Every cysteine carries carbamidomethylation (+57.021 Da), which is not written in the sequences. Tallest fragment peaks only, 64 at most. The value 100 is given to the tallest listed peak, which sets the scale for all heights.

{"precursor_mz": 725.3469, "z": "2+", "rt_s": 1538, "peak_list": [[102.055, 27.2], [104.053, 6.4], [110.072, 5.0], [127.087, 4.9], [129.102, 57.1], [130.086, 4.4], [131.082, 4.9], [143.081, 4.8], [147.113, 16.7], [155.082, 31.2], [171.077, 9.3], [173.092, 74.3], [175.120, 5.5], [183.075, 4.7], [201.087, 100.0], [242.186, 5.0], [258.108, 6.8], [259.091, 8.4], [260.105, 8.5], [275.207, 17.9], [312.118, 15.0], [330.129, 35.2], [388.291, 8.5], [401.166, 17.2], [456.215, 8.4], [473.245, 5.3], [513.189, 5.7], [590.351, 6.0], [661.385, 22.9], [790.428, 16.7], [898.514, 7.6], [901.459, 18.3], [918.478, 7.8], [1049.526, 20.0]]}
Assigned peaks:
147.113 → y1
275.207 → y2
388.291 → y3
590.351 → y5
661.385 → y6
790.428 → y7
1049.526 → y9
201.087 → b2
330.129 → b3
401.166 → b4
129.102 → y1-18
130.086 → y1-17
901.459 → y8-17
183.075 → b2-18
312.118 → b3-18
173.092 → a2
242.186 → internal LK
258.108 → internal QE
259.091 → internal EE
260.105 → internal MQ
102.055 → Imm-E
104.053 → Imm-M
Top hit: AEEAMQEASDLKK
Confidence: high
Other possibilities: none in contention
Formula: C59H100N16O24S; Calculated mass: 1448.6817 Da; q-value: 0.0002; From protein: Isoform 3 of Dystonin (DST, Q03001-3); Protein positions: 1452-1464; Protein's organism: Homo sapiens; Stretches of unproven order: A1-E2, M5-Q6, S9-D10

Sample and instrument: Biological source: Homo sapiens. The sample: material: skin, forearm (sun-exposed). Proteins were proteolysed with trypsin. The peptides were measured on LTQ Orbitrap Velos.